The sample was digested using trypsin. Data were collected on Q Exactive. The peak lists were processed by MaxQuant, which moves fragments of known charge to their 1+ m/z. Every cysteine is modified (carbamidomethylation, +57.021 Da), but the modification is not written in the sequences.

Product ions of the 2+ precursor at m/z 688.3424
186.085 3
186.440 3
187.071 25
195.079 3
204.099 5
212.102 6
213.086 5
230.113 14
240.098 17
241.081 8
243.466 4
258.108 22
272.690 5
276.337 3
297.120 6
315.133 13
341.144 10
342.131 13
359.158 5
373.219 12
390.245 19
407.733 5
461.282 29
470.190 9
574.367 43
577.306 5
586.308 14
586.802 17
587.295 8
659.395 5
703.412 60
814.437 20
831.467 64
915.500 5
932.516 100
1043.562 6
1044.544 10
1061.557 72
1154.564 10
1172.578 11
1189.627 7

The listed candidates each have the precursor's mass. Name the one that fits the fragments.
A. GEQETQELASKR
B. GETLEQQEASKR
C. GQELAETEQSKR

Pick A, GEQETQELASKR. b and y ion matches: 10 for A, 4 for B and 4 for C.

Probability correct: 0.99
Identified fragments:
y3	390.245
y4	461.282
y5	574.367
y6	703.412
y7	831.467
y8	932.516
y9	1061.557
y10	1189.627
b2	187.071
b3	315.133
y3-NH3	373.219
y7-NH3	814.437
y10-H2O++	586.308
y10-NH3++	586.802
b3-H2O	297.120
internal-TQ-H2O	212.102
internal-TQ	230.113
internal-EQ-H2O	240.098
internal-EQ	258.108
internal-QET-H2O	341.144
internal-QET	359.158